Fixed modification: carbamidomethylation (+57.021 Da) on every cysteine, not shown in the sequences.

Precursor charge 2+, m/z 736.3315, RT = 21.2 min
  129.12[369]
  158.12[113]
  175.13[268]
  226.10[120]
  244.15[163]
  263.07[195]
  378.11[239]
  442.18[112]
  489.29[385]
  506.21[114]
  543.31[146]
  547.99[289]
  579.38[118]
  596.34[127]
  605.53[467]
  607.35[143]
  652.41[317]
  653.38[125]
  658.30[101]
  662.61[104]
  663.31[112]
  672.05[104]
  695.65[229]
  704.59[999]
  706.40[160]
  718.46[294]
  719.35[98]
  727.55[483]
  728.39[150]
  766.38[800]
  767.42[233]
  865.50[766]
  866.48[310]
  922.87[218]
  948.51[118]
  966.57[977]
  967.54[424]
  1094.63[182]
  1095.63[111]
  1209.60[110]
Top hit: M[+15.9949]DDKTVNYGQER
Chance of being right: 0.99
Bonds covered: 8 of 11
Observed mass: 1470.648 Da
Annotated peaks:
175.13: y1
489.29: y4
652.41: y5
766.38: y6
865.50: y7
966.57: y8
1094.63: y9
547.99: y9^2+
1209.60: y10
605.53: y10^2+
263.07: b2
378.11: b3
506.21: b4
607.35: b5
706.40: b6
158.12: y1-17
948.51: y8-18
596.34: y10-18^2+
579.38: a5
727.55: precursor-18^2+
653.38: y5 iso1
767.42: y6 iso1
866.48: y7 iso1
967.54: y8 iso1
1095.63: y9 iso1

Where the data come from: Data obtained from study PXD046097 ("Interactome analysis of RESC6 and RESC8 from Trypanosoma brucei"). Derived from Trypanosoma brucei. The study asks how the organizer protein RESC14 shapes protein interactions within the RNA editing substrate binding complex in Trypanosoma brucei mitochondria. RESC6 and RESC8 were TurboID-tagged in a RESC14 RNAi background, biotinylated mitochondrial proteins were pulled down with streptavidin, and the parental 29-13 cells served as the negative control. Sample conditions: strain: procyclic form 29-13; material: mitochondrial extract; extract: streptavidin pulldown of biotinylated proteins; genotype: RESC6-TurboID, RESC14 RNAi. Protein digestion was performed with trypsin. Instrument: Orbitrap Fusion Lumos; fragmentation: HCD. Fragment masses are of low resolution, good to about 0.5 m/z.